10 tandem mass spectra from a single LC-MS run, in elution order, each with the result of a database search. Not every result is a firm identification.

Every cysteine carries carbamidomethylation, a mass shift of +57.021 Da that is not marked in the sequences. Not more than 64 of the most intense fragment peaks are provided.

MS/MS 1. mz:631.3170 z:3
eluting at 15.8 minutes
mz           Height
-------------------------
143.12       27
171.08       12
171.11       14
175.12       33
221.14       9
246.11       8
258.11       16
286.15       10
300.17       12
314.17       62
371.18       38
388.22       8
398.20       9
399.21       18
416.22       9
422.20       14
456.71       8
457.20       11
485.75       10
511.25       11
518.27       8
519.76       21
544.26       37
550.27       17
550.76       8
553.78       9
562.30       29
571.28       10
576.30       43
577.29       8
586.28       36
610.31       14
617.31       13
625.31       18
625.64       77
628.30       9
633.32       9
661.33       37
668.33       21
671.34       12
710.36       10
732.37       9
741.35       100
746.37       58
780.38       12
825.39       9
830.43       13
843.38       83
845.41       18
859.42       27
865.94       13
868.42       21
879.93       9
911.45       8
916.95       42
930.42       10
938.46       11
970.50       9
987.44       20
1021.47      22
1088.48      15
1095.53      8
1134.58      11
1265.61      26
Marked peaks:
mz,ion
143.12,int. GL-CO
171.08,int. P[Oxidation]G
171.11,int. GL
175.12,y1
221.14,b4²⁺
286.15,y5²⁺
314.17,b6²⁺
371.18,y7²⁺
399.21,b8²⁺
457.20,y4-NH3
511.25,b11-NH3²⁺
519.76,b11²⁺
571.28,y5
576.30,b12²⁺
610.31,b6-NH3
625.31,prec-H2O³⁺
625.64,prec-NH3³⁺
628.30,y6
661.33,b14²⁺
741.35,y7
780.38,b8-NH3
859.42,b18²⁺
868.42,y18²⁺
911.45,y9
1021.47,b11-NH3
1265.61,y13
Top candidate: RGARGEP[Oxidation]GPSGLP[Oxidation]GPP[Oxidation]GER (fair, 75%)

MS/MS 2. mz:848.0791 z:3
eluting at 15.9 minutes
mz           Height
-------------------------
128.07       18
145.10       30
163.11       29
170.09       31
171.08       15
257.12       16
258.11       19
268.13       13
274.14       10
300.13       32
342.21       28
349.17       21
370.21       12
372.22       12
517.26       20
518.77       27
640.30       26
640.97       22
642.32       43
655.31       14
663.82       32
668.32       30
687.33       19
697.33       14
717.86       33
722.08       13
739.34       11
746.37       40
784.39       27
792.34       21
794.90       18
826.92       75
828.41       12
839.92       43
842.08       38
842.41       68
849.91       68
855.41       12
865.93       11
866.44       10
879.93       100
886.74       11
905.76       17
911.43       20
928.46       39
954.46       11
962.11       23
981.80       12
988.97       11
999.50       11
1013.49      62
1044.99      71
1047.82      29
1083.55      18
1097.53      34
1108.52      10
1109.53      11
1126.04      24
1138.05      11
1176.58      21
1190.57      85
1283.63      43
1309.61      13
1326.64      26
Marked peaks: no ion series assigned
Top candidate: none found

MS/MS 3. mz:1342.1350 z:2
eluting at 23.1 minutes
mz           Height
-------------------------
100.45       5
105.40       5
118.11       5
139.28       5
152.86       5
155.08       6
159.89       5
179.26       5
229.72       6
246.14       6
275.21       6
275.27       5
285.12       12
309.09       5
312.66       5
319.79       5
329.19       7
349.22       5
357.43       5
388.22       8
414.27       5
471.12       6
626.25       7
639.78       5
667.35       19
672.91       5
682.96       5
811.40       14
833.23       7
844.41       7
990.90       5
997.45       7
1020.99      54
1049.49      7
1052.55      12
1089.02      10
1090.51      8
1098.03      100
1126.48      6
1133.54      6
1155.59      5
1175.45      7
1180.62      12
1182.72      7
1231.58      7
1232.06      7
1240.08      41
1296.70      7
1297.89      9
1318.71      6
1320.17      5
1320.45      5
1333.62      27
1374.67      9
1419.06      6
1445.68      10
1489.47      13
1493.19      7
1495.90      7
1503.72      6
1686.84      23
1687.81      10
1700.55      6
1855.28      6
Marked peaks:
mz,ion
329.19,y3
626.25,b7-NH3
667.35,y7
811.40,y9
997.45,b11
1020.99,y23²⁺
1049.49,y24²⁺
1052.55,y12
1089.02,y25-H2O²⁺
1098.03,y25²⁺
1180.62,y13
1231.58,y28-NH3²⁺
1240.08,y28²⁺
1333.62,prec-NH3²⁺
1374.67,y15
1686.84,y19
Top candidate: GFP[Oxidation]GNPGPP[Oxidation]GSP[Oxidation]GAAGHQGAIGSP[Oxidation]GPAGPR (speculative, 30%)

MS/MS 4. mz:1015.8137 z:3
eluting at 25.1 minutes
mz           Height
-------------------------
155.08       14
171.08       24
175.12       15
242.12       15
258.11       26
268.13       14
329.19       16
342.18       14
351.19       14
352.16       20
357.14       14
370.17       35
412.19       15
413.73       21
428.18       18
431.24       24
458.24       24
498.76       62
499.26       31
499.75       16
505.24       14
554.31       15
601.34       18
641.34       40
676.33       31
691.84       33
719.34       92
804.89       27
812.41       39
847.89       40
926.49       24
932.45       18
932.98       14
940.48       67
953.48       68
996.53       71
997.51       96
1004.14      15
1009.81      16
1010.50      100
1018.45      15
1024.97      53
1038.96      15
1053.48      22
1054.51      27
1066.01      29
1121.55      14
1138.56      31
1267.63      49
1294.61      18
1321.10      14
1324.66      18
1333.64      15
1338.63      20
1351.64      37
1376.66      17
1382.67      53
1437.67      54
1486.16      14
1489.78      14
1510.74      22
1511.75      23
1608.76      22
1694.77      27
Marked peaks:
mz,ion
155.08,int. GP
171.08,int. P[Oxidation]G
175.12,y1
242.12,int. GPS
258.11,int. EQ
268.13,int. GPP[Oxidation]
329.19,y3
351.19,b3
370.17,int. QGPS
412.19,int. EQGP
428.18,int. P[Oxidation]GEQ
499.26,b10²⁺
554.31,y6
641.34,y7
676.33,b14²⁺
719.34,y16²⁺
804.89,b17²⁺
812.41,b8
847.89,y19²⁺
940.48,b9
953.48,y11
997.51,b10
1009.81,prec-H2O³⁺
1010.50,y12
1018.45,b21²⁺
1024.97,y23²⁺
1053.48,y24²⁺
1121.55,y13-NH3
1138.56,y13
1333.64,b14-H2O
1351.64,b14
1437.67,y16
1486.16,y32-NH3²⁺
1608.76,b17
1694.77,y19
Top candidate: GHRGFSGLQGPP[Oxidation]GSP[Oxidation]GSP[Oxidation]GEQGPSGASGPAGPR (speculative, 35%)

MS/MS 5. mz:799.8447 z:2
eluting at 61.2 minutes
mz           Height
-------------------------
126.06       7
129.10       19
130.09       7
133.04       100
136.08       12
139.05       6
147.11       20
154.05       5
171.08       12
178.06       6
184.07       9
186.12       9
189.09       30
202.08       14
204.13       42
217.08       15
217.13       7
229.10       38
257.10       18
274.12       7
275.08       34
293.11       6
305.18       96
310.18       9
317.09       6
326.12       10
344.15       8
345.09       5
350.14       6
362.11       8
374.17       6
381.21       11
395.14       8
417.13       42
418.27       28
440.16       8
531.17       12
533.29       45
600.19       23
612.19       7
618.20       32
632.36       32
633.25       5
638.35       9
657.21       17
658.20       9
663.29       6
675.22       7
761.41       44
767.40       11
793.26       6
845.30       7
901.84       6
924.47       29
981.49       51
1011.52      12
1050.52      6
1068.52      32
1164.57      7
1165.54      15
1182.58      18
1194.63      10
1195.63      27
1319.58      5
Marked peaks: no ion series assigned
Top candidate: not identified

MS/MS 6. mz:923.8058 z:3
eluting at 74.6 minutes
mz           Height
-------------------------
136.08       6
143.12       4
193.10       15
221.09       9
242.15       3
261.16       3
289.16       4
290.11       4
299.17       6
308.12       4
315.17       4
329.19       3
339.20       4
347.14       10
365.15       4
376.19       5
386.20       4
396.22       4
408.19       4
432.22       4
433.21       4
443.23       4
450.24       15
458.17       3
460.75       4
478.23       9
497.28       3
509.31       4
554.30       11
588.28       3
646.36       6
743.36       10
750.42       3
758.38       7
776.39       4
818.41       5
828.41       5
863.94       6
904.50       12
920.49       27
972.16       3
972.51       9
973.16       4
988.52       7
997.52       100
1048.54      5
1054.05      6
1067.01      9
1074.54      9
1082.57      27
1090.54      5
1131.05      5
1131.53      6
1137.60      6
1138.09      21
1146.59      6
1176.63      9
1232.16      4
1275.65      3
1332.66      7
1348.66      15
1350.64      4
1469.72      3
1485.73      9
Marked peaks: no ion series assigned
Top candidate: none found

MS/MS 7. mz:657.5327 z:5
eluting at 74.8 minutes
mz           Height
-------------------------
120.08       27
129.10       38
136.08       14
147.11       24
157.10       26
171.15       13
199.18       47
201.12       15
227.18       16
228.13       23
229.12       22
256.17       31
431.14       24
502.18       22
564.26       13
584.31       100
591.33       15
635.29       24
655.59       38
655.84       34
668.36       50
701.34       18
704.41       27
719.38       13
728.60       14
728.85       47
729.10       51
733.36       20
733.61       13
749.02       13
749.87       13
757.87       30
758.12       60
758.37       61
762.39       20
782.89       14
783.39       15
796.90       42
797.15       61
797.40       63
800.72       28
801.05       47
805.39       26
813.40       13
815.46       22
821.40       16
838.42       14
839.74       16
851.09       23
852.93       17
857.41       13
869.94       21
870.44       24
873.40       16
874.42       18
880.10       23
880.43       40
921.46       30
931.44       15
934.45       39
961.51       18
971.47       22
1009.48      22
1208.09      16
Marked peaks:
mz,ion
120.08,Imm-F
129.10,a2
136.08,Imm-Y
147.11,y1
157.10,b2
256.17,b3
584.31,y10²⁺
668.36,y6
762.39,y20³⁺
783.39,y7
805.39,y21³⁺
851.09,y22³⁺
870.44,b8
880.10,y23³⁺
880.43,y23³⁺ M+1
934.45,y24³⁺
Top candidate: VGVVQYSHEGTFEAIRLDDERVN[Deamidated]SLSSFK (good, 85%)

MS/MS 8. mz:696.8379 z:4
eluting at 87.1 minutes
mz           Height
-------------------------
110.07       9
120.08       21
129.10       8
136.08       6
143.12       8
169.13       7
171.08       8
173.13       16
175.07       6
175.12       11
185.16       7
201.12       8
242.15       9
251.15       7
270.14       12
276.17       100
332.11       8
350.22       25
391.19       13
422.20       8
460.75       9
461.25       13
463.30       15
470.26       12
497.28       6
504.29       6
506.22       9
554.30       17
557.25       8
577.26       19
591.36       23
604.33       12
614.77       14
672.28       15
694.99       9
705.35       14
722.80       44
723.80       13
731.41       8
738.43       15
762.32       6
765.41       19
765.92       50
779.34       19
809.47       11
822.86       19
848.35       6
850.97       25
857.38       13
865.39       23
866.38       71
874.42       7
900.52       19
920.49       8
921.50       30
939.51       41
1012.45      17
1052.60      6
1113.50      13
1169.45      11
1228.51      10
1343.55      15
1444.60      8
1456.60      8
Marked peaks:
mz,ion
110.07,Imm-H
120.08,Imm-F
173.13,int. SI-CO
175.07,int. SS
175.12,y1
185.16,a2
201.12,int. SI
242.15,int. LQ
251.15,int. IH
276.17,y2
332.11,int. TDD
350.22,b3
391.19,y3
461.25,b8-H2O²⁺
463.30,b4
470.26,b8²⁺
506.22,y4
557.25,y9²⁺
577.26,y5
591.36,b5
614.77,y10²⁺
672.28,y11²⁺
705.35,y6
722.80,y12²⁺
738.43,b6
779.34,y13²⁺
822.86,y14²⁺
848.35,y7-NH3
857.38,y15-H2O²⁺
865.39,y7
866.38,y15²⁺
921.50,b8-H2O
939.51,b8
1012.45,y8
1113.50,y9
1343.55,y11
1444.60,y12
Top candidate: VIHLQFNSISSLTDDTFCKAN[Deamidated]DTR at M+1 (good, 90%)

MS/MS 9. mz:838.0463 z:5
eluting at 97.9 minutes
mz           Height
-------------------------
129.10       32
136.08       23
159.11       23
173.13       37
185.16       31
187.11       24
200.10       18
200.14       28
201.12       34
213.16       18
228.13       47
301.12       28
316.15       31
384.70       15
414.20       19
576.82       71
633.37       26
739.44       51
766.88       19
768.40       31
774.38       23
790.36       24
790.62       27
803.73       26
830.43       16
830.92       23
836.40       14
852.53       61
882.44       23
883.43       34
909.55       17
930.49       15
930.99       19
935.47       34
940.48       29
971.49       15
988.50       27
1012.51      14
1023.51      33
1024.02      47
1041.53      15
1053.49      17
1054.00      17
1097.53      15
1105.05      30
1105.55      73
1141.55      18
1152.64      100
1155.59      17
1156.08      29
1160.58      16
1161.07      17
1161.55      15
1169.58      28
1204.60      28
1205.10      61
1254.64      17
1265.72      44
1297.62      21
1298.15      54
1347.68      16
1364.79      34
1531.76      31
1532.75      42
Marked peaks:
mz,ion
136.08,Imm-Y
159.11,int. VS-CO
173.13,int. TV-CO
185.16,a2
187.11,int. VS
200.10,int. AQ
200.14,int. VQ-CO
201.12,int. TV
213.16,b2
228.13,int. VQ
301.12,int. GQD
316.15,int. DTV
384.70,y6²⁺
414.20,int. IGQD
576.82,b10²⁺
633.37,b11²⁺
739.44,b6
766.88,y12²⁺
768.40,y6
803.73,y20³⁺
830.92,y13²⁺
852.53,b7
883.43,y7
909.55,b8
930.99,y15²⁺
988.50,y16²⁺
1024.02,y17²⁺
1105.55,y18²⁺
1141.55,y9-H2O
1152.64,b10
1160.58,y19-H2O²⁺
1161.07,y19-NH3²⁺
1169.58,y19²⁺
1205.10,y20²⁺
1254.64,y21²⁺
1265.72,b11
1298.15,y22²⁺
1347.68,y23²⁺
1364.79,b12
1532.75,y12
Top candidate: VIQRLEIGQDLVQVSVAQYADTVKPEFYLN[Deamidated]SYTNKR (good, 90%)

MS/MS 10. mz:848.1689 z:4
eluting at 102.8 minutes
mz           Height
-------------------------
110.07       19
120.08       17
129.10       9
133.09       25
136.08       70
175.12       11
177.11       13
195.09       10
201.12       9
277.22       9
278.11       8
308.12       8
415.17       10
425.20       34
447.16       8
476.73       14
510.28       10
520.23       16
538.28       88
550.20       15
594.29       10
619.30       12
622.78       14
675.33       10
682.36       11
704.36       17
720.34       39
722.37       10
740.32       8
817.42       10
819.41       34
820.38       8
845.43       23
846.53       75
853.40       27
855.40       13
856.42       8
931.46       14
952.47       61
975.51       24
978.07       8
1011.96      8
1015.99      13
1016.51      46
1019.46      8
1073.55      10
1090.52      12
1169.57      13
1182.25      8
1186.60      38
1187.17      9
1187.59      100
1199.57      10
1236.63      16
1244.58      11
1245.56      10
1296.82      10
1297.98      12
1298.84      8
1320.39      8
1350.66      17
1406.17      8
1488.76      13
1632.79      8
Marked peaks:
mz,ion
110.07,Imm-H
120.08,Imm-F
136.08,Imm-Y
175.12,y1
195.09,b2
201.12,int. VT
278.11,int. YN
415.17,int. NHY
425.20,b4
510.28,a5
520.23,y4
538.28,b5
594.29,y11²⁺
619.30,y5
622.78,b11²⁺
704.36,b7-H2O
720.34,y6
722.37,b7
819.41,y7
853.40,b8
931.46,y16²⁺
975.51,y9
1016.51,y18²⁺
1090.52,y10
1169.57,y11-H2O
1187.59,y11
1350.66,y12
Top candidate: HGMVIPSMYNNLGLFINHYPN[Deamidated]GVVTVNCAR at M+1 (good, 90%)

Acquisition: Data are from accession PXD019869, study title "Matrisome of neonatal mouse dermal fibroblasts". Source species: Mus musculus. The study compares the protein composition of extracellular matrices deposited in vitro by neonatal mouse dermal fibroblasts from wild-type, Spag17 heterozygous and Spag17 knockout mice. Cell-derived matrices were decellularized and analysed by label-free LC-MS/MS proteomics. Experimental condition: material: extracellular matrix deposited by neonatal dermal fibroblasts; genotype: wild type; extract: decellularized matrix, urea solubilized, deglycosylated, Lys-C/trypsin digest. The digestion used trypsin. Spectra from LTQ Orbitrap Velos.